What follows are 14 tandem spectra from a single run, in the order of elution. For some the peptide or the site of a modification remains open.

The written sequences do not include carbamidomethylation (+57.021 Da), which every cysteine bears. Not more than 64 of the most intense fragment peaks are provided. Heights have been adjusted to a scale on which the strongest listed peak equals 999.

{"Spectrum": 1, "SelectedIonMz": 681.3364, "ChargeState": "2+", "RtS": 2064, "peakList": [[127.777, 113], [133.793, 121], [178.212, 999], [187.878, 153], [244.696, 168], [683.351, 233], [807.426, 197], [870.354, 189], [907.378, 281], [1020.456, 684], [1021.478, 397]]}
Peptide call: K[GG]VLSGQDTEDR
How sure: 60%
Runners-up: something else 40%
Measured neutral mass: 1360.658 Da
Identified fragments: {"907.378": "y8", "1020.456": "y9"}

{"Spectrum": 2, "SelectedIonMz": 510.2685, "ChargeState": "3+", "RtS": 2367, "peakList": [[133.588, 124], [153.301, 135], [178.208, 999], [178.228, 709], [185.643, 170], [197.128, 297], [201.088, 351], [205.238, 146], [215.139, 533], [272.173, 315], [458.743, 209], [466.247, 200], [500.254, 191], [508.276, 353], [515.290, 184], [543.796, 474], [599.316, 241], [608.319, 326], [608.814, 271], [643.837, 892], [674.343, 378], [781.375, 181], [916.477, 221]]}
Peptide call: EIAEAVK[GG]NCKPR
How sure: 95%
Runners-up: nothing close
Precursor mass error: +0.6 ppm | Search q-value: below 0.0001 | Source protein: Methionine synthase (MTR, Q99707) | Location: 333-344 | Measured neutral mass: 1527.784 Da
Identified fragments: {"201.088": "internal AE", "215.139": "a2", "272.173": "y2", "458.743": "y6^2", "508.276": "y7^2", "543.796": "y8^2", "599.316": "y9-H2O^2", "608.319": "y9^2", "643.837": "y10^2", "674.343": "y5", "916.477": "y6"}

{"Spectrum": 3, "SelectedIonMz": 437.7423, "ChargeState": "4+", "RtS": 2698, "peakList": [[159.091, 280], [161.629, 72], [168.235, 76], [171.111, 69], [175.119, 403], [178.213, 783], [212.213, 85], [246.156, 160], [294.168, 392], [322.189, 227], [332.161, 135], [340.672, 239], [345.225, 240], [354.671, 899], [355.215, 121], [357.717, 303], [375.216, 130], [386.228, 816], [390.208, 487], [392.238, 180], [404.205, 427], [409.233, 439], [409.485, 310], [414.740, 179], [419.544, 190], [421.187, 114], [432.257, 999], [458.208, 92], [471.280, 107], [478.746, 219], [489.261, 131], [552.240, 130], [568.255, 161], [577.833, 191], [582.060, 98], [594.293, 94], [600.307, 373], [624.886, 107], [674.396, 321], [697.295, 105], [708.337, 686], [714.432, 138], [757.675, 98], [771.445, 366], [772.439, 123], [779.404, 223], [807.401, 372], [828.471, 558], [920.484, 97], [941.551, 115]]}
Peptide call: RHWGGNVLGPK[GG]SVAR
How sure: 99%
Runners-up: nothing close
Precursor mass error: +0.6 ppm | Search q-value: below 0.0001 | Source protein: Large ribosomal subunit protein eL8 (RPL7A, P62424) | Location: 235-249 | Measured neutral mass: 1746.940 Da
Identified fragments: {"159.091": "immonium W", "171.111": "internal LG", "175.119": "y1", "246.156": "y2", "294.168": "b2", "345.225": "y3", "354.671": "b6^2", "386.228": "y6^2", "404.205": "b7^2", "414.740": "y7^2", "432.257": "y4", "471.280": "y8^2", "489.261": "b9^2", "577.833": "y10^2", "594.293": "b5", "674.396": "y5", "708.337": "b6", "771.445": "y6", "779.404": "a7", "807.401": "b7", "828.471": "y7", "920.484": "b8", "941.551": "y8"}

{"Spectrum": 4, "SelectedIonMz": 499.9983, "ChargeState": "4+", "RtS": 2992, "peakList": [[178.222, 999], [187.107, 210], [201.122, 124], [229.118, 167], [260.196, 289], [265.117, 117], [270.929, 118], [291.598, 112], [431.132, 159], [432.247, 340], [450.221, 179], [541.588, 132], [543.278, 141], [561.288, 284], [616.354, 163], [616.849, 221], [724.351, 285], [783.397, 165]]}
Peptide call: LDTKEEK[GG]SVEYEGDLK
How sure: 45%
Runners-up: LDTK[GG]EEKSVEYEGDLK 45%
Source protein: TP53-binding protein 1 (TP53BP1, Q12888) | Location: 802-817 | Measured neutral mass: 1995.964 Da
Identified fragments for the leading candidate: {"187.107": "internal SV", "201.122": "a2", "229.118": "b2", "260.196": "y2", "432.247": "y4", "541.588": "b13^3", "543.278": "y5-H2O", "561.288": "y5", "724.351": "y6"}

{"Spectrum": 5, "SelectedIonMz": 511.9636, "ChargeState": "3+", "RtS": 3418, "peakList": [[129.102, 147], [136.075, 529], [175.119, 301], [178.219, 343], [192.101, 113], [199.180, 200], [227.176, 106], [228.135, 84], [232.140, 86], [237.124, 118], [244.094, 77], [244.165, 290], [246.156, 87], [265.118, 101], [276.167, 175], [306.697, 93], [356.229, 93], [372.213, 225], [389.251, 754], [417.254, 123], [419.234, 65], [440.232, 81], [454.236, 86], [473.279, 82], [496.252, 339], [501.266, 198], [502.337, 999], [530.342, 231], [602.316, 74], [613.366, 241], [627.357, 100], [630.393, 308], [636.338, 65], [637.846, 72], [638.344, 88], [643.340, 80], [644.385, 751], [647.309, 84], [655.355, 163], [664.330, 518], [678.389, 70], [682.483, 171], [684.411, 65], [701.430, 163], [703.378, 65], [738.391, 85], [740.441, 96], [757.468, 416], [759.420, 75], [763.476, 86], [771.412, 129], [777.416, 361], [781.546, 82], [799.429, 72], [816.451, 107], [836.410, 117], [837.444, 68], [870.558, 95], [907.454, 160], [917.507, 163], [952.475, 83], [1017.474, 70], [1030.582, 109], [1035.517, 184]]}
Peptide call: KSDGIYIINLK[GG]R
How sure: 99%
Runners-up: nothing close
Precursor mass error: +1.0 ppm | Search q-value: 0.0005 | Measured neutral mass: 1532.869 Da
Identified fragments: {"136.075": "immonium Y", "175.119": "y1", "417.254": "y2", "501.266": "b5", "530.342": "y3", "627.357": "y4-NH3", "636.338": "a6", "644.385": "y4", "647.309": "b6-NH3", "664.330": "b6", "740.441": "y5-NH3", "757.468": "y5", "777.416": "b7", "870.558": "y6"}

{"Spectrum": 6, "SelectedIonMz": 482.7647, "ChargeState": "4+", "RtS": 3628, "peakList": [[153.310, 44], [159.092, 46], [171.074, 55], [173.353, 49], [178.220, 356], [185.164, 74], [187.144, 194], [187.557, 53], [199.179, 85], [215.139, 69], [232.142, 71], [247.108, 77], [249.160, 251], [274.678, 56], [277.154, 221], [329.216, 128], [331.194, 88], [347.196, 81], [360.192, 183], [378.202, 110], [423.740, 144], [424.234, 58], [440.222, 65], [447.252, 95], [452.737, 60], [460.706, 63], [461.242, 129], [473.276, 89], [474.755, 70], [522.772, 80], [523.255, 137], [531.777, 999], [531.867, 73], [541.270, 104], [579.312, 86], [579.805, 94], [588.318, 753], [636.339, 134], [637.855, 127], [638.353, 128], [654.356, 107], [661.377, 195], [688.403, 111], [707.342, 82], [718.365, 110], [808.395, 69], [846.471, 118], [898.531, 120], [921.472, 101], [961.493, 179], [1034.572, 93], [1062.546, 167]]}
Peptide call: YLYTLVITDKEK[GG]AEK
How sure: 75%
Runners-up: YLYTLVITDK[GG]EKAEK 25%
Source protein: Large ribosomal subunit protein eL38 (RPL38, P63173) | Location: 41-55 | Measured neutral mass: 1927.030 Da
Identified fragments for the leading candidate: {"187.144": "internal TL-CO", "215.139": "internal TL", "249.160": "a2", "277.154": "b2", "347.196": "y3", "360.192": "internal LYT-H2O", "378.202": "internal LYT", "423.740": "y6^2", "440.222": "b3", "522.772": "y8-H2O^2", "523.255": "b4-H2O", "531.777": "y8^2", "541.270": "b4", "579.312": "y9-H2O^2", "579.805": "y9-NH3^2", "588.318": "y9^2", "636.339": "b5-H2O", "637.855": "y10^2", "638.353": "y10^2 13C", "654.356": "b5", "718.365": "y5", "846.471": "y6", "961.493": "y7", "1062.546": "y8"}

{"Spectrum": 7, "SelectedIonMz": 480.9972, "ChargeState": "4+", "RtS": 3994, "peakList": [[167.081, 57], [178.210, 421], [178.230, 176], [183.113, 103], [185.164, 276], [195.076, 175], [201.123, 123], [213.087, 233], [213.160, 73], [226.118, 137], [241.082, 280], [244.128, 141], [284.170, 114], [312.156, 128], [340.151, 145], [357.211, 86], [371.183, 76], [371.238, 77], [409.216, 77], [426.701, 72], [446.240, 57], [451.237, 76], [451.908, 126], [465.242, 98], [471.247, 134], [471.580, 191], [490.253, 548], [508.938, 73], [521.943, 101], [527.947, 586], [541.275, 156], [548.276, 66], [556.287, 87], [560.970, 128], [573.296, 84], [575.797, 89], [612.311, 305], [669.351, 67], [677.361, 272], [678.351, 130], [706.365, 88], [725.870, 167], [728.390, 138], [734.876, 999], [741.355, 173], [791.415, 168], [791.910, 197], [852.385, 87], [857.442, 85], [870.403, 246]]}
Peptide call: [Gln->pyro-Glu]-QEVIDK[GG]LKEEAEQHK
How sure: 85%
Runners-up: [Gln->pyro-Glu]-QEVIDKLK[GG]EEAEQHK 10%
Precursor mass error: +0.4 ppm | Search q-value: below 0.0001 | Source protein: NF-kappa-B essential modulator (IKBKG, Q9Y6K9) | Location: 278-292 | Measured neutral mass: 1919.960 Da
Identified fragments for the leading candidate: {"185.164": "internal VI-CO", "213.087": "a2", "213.160": "internal VI", "241.082": "b2", "284.170": "y2", "312.156": "a3", "340.151": "b3", "371.183": "y6^2", "426.701": "y7-H2O^2", "451.908": "y10^3", "490.253": "y11^3", "527.947": "y12^3", "541.275": "y4", "556.287": "y9^2", "560.970": "y13^3", "612.311": "y5", "677.361": "y10^2", "725.870": "y11-H2O^2", "734.876": "y11^2", "741.355": "y6", "791.415": "y12^2", "791.910": "y12^2 13C", "852.385": "y7-H2O", "870.403": "y7"}

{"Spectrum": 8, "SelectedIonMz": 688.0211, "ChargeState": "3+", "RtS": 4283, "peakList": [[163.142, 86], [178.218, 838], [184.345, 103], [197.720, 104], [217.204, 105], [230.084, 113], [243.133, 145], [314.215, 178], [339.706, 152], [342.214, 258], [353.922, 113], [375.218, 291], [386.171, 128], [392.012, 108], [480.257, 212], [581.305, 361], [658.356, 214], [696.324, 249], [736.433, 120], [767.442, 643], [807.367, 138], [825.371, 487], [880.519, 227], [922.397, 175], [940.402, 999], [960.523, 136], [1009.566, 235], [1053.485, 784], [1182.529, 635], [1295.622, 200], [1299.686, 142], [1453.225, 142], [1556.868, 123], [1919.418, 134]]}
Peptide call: K[GG]VPGVTAIELDEDTGTFR
How sure: 99%
Runners-up: nothing close
Precursor mass error: +1.8 ppm | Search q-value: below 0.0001 | Source protein: RNA-binding protein FXR1 (FXR1, P51114) | Location: 246-263 | Measured neutral mass: 2061.041 Da
Identified fragments: {"243.133": "internal IE", "314.215": "a2", "342.214": "b2", "375.218": "b7-H2O^2", "480.257": "y4", "581.305": "y5", "767.442": "b7", "807.367": "y7-H2O", "825.371": "y7", "880.519": "b8", "922.397": "y8-H2O", "940.402": "y8", "1009.566": "b9", "1053.485": "y9", "1182.529": "y10", "1295.622": "y11"}

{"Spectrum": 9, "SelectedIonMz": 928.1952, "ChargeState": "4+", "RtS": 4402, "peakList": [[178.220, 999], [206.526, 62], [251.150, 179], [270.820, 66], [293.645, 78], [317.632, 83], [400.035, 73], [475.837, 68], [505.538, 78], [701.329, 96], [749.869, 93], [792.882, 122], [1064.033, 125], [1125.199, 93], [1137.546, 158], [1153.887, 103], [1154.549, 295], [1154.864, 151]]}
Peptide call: LHSFESHK[GG]DEIFQVQWSPHNETILASSGTDR
How sure: 60%
Runners-up: something else 40%
Measured neutral mass: 3708.752 Da
Identified fragments: {"251.150": "b2", "701.329": "b6", "792.882": "b12^2", "1153.887": "y29^3"}

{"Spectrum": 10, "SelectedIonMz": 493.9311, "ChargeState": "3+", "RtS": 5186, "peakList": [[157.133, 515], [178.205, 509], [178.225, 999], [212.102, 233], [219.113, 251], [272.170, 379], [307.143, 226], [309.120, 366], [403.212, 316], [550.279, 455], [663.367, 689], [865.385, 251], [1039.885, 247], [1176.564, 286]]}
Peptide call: ALGDAFK[GG]LFMPR
How sure: 90%
Runners-up: nothing close
Precursor mass error: +0.7 ppm | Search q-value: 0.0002 | Source protein: Coiled-coil domain-containing protein 71L (CCDC71L, Q8N9Z2) | Location: 55-66 | Measured neutral mass: 1478.771 Da
Identified fragments: {"157.133": "a2", "219.113": "internal AF", "272.170": "y2", "403.212": "y3", "550.279": "y4", "663.367": "y5"}

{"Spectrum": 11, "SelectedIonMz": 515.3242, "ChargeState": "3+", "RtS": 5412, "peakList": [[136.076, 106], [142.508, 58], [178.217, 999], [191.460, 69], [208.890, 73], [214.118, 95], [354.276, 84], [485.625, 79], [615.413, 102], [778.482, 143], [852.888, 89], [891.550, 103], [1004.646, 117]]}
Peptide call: VNVNLLIYLLNKK
How sure: 90%
Runners-up: nothing close
Precursor mass error: +0.7 ppm | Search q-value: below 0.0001 | Source protein: Ras GTPase-activating-like protein IQGAP2 (IQGAP2, Q13576) | Location: 1559-1571 | Measured neutral mass: 1542.951 Da
Identified fragments: {"136.076": "immonium Y", "214.118": "b2", "615.413": "y5", "778.482": "y6", "891.550": "y7", "1004.646": "y8"}

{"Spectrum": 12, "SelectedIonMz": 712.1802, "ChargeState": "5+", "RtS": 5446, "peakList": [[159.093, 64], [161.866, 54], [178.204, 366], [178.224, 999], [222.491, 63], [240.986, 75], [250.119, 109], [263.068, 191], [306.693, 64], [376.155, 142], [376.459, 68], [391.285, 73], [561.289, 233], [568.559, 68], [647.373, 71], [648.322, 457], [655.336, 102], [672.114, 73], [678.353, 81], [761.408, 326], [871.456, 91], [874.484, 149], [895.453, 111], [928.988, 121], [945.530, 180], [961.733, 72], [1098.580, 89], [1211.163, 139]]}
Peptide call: DM[Oxidation]LLANPHELSLLK[GG]ERNPPLAEALLSGDLEK
How sure: 60%
Runners-up: something else 40%
Measured neutral mass: 3555.865 Da
Identified fragments: {"263.068": "b2", "376.155": "b3", "561.289": "y5", "648.322": "y6", "761.408": "y7", "871.456": "b22^3", "874.484": "y8", "945.530": "y9"}

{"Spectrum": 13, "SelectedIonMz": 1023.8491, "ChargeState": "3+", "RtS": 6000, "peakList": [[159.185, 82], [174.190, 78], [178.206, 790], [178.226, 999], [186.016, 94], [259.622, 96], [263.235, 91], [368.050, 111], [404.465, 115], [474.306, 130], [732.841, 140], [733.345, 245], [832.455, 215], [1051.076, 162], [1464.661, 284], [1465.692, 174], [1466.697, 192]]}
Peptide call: NAFFK[GG]DLTSIQLLPSGEM[Oxidation]DPNFISVR
How sure: 60%
Runners-up: something else 40%
Measured neutral mass: 3068.525 Da
Identified fragments: {"474.306": "y4", "732.841": "y13^2", "733.345": "y13^2 13C", "832.455": "y7", "1464.661": "y13"}

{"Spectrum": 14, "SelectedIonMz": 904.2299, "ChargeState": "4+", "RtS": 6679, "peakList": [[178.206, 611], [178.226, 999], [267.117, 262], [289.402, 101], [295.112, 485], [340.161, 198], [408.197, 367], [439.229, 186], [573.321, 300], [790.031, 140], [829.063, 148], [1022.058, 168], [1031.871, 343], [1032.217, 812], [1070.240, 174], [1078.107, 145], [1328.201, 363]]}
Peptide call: YMLLPNQVWDSIIQQATK[GG]NVDILKDPETVK
How sure: 40%
Runners-up: YMLLPNQVWDSIIQQATKNVDILK[GG]DPETVK 15%; something else 45%
Measured neutral mass: 3612.890 Da
Identified fragments for the leading candidate: {"267.117": "a2", "295.112": "b2", "340.161": "internal PNQ", "408.197": "b3", "439.229": "internal PNQV", "573.321": "y5", "1031.871": "y26^3", "1328.201": "y22^2"}

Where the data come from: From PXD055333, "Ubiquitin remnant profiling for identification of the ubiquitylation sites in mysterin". The material is from Homo sapiens. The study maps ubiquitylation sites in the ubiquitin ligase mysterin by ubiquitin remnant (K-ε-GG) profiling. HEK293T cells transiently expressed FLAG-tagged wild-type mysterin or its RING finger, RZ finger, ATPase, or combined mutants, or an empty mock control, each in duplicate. The sample: strain: HEK293T; material: cells; extract: K-ε-GG ubiquitin remnant peptide enrichment. The peptides result from digestion with trypsin. Instrument: Orbitrap Fusion Lumos, HCD.